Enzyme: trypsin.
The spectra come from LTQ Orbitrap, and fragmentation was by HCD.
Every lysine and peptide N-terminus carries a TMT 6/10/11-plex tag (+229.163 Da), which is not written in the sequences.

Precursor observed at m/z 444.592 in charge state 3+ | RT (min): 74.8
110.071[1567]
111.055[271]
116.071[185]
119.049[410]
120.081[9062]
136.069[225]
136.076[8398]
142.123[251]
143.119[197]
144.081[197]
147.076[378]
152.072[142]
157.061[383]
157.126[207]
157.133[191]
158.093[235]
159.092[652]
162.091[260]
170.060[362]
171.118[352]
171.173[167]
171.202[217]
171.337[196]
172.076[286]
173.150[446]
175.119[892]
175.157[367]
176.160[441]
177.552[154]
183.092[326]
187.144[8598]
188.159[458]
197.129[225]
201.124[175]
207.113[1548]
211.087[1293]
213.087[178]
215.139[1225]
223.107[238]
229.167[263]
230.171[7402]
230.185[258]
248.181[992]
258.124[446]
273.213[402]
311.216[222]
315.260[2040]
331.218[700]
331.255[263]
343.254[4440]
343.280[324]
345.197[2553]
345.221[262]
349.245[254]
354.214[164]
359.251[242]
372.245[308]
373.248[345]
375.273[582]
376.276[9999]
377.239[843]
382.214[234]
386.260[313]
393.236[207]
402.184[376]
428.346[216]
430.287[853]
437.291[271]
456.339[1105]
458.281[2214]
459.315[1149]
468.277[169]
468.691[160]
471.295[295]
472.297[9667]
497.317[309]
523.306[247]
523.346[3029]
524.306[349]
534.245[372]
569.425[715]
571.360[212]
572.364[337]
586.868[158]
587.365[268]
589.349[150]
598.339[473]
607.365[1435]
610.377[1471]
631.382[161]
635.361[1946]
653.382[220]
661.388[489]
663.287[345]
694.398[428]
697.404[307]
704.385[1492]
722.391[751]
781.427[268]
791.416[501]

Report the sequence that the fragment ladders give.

With a charge of 3+, the precursor at m/z 444.592 amounts to 1330.754 Da as a neutral molecule.

In the y series, reading runs from the C-terminus and begins at water plus a proton (19.018):
y1 376.276: +357.258 = K(+229.16)
y2 523.346: +147.070 = F
y3 610.377: +87.031 = S
y4 697.404: +87.027 = S
Remaining mass between the last y ion and MH+: 634.36 = unidentified residues

b fragments, read from the N-terminus, starting with one proton (1.007):
b1 343.254: +342.247 = L/I with the terminal +229.16
b2 472.297: +129.043 = E
b3 635.361: +163.064 = Y
b4 722.391: +87.030 = S
(MH+ - H2O) less the final b ion: 591.36 = unidentified residues

Result: LEYSSFK, 1330.754 Da (calculated). The masses do not tell L from I, so that choice is not read from the ladders.

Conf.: high
Annotation: 120.081 is immonium F; 136.076 is immonium Y; 230.171 is intact tag; 315.260 is a1; 343.254 is b1; 359.251 is y1-NH3; 376.276 is y1; 472.297 is b2; 523.346 is y2; 607.365 is a3; 610.377 is y3; 635.361 is b3; 694.398 is a4; 697.404 is y4; 704.385 is b4-H2O; 722.391 is b4; 791.416 is b5-H2O